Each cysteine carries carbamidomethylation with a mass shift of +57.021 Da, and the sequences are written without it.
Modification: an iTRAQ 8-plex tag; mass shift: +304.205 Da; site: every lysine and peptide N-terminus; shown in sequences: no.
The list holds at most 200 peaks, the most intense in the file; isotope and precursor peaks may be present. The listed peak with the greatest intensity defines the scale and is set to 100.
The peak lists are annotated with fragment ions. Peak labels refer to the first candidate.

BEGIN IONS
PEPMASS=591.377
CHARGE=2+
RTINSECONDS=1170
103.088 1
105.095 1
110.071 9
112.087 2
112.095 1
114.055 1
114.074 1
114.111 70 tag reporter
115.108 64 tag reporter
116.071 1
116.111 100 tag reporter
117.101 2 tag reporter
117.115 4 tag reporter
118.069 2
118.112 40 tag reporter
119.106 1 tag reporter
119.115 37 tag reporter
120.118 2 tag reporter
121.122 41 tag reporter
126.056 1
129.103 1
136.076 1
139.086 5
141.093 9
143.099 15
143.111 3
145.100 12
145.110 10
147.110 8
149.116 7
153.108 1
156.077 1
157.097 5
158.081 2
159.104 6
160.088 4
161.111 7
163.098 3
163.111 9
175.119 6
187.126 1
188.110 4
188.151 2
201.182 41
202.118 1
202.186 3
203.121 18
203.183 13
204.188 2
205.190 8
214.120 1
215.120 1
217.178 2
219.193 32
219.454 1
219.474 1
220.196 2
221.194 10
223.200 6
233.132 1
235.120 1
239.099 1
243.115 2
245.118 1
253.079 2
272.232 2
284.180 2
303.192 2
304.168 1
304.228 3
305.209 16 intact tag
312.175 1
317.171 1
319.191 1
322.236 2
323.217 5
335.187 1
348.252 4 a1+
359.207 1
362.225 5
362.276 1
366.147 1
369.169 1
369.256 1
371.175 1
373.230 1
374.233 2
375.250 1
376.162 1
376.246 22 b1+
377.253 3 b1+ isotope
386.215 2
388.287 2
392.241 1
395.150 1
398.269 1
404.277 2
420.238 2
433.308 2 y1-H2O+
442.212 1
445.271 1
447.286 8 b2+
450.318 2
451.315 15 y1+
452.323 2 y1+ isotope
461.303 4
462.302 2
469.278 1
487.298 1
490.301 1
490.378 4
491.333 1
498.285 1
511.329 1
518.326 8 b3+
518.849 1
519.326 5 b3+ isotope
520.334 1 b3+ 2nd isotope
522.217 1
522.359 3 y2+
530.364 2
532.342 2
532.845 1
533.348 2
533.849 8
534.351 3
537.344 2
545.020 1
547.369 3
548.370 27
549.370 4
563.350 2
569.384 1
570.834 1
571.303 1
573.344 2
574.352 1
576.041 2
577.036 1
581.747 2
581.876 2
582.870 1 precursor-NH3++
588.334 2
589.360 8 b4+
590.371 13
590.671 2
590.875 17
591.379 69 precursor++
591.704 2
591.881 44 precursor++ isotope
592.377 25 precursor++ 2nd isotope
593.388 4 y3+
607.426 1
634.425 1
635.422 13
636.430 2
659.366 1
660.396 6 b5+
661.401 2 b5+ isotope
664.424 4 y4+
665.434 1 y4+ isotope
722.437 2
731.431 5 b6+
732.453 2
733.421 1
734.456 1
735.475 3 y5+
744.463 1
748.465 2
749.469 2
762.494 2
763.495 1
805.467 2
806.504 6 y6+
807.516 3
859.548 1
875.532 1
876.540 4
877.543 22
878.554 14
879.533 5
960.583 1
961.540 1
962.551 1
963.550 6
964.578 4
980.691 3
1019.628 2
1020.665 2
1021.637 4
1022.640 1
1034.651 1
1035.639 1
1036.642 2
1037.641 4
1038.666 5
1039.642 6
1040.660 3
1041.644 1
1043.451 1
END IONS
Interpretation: AAAAAAK
Certainty: high, 99%
PTMs: only the fixed ones
Theoretical neutral mass: 1180.7389 Da
Matched intensity: 51%
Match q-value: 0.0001
Source protein: Nucleolar and coiled-body phosphoprotein 1 (C7M84_018685, A0A423SGR0)
Termini: one end was not made by the enzyme

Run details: Species sampled: Penaeus vannamei. Sample details: material: hepatopancreas; treatment: white spot syndrome virus infection; time: 12 h post infection. The proteins were cleaved with trypsin. For these measurements the instrument was Q Exactive HF.